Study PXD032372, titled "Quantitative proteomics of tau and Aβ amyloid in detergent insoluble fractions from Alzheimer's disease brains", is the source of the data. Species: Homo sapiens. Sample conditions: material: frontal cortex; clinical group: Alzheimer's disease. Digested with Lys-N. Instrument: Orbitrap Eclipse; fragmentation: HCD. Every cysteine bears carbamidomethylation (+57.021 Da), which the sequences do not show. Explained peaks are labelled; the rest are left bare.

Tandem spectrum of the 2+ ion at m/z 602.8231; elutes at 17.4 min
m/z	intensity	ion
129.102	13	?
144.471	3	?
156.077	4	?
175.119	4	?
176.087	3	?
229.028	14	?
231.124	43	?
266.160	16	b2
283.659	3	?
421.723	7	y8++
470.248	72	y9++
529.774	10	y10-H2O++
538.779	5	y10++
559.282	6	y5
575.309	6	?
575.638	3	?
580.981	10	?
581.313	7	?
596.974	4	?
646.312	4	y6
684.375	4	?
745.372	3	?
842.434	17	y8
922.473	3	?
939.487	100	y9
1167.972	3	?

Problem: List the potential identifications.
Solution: KHPPVSPGRTE
ID confidence: firm, 99%

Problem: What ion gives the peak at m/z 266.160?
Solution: At m/z 266.160 the ion is b2, which denotes the first 2 residues (KH), charge 1+.

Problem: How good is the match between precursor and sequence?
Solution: Using the theoretical m/z of 602.8253, one obtains an error of -3.6 ppm.

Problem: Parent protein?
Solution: Ankyrin-2 (ANK2, Q01484), residues 1924 to 1934.

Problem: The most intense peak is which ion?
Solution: You are looking at y9 at m/z 939.487, which corresponds to the last 9 residues (PPVSPGRTE), charge 1+.